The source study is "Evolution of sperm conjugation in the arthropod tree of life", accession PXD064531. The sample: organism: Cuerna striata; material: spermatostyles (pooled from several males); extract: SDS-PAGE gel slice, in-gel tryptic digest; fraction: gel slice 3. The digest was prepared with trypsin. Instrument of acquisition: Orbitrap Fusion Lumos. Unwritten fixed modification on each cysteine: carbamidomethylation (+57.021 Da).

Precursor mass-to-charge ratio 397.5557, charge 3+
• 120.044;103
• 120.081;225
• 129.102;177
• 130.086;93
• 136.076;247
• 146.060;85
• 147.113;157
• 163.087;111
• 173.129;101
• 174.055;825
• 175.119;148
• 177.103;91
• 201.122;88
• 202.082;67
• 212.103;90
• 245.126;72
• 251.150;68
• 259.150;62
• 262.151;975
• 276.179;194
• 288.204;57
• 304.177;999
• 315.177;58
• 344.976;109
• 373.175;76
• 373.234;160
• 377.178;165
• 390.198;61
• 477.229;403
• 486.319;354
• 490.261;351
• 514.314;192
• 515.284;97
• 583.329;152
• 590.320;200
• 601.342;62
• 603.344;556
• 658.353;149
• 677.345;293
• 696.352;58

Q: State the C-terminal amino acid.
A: K, that is, lysine.

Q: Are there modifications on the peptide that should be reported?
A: No, none to report.

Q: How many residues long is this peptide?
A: Length: 10 residues.

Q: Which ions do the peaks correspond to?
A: 147.11: y1 +K; 390.20: y3 +NE; 477.23: y4 +S; 590.32: y5 +L; 677.35: y6 +S; 304.18: b2 +RF; 201.12: b3²⁺ +P; 514.31: b4 +I; 601.34: b5 +S; 129.10: y1-H2O; 130.09: y1-NH3; 373.18: y3-NH3; 583.33: b5-H2O; 276.18: a2; 373.23: a3; 486.32: a4; 120.08: immonium F

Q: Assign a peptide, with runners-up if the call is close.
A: RFPISLSNEK
Certainty: firm, 99%
Not ruled out: none

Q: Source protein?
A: Serine/threonine-protein phosphatase (g.8105, A0A1B6GV15, Cuerna arida), residues 304 to 313.

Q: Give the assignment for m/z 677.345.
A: m/z 677.345 is identified as y6, representing the last 6 residues (SLSNEK), charge 1+.

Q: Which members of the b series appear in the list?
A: b2, b3, b4 and b5.